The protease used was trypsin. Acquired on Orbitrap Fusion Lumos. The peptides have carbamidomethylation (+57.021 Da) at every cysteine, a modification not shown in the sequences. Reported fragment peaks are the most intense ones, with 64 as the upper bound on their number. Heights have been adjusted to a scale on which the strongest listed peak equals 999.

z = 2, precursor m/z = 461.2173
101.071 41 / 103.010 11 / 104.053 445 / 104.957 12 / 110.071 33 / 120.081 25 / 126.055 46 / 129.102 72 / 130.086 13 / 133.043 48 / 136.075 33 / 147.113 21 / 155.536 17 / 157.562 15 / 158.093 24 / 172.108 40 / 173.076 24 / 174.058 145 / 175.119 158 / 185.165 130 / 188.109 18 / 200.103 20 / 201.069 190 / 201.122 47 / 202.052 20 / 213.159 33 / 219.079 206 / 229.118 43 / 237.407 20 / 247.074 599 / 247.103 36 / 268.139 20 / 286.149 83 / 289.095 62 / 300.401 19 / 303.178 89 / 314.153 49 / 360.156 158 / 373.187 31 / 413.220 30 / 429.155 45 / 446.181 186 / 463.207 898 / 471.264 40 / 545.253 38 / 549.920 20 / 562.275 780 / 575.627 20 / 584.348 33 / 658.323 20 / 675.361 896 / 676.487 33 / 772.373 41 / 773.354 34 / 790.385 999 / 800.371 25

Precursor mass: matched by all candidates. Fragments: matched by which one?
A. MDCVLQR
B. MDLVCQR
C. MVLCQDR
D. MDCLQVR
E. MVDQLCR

B
Matched fragment ions of the b and y series: 5 for A, 8 for B, 2 for C, 4 for D and 2 for E.

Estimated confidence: high, 99%
Labelled peaks:
  175.119 y1 +R
  303.178 y2 +Q
  463.207 y3 +C
  562.275 y4 +V
  675.361 y5 +L
  790.385 y6 +D
  247.074 b2 +MD
  360.156 b3 +L
  158.093 y1-NH3
  286.149 y2-NH3
  446.181 y3-NH3
  545.253 y4-NH3
  772.373 y6-H2O
  773.354 y6-NH3
  219.079 a2
  185.165 LV-CO internal
  201.122 DL-CO internal
  213.159 LV internal
  229.118 DL internal
  289.095 CQ internal
  373.187 LVC internal
  101.071 Q immonium
  104.053 M immonium
  133.043 C(cam) immonium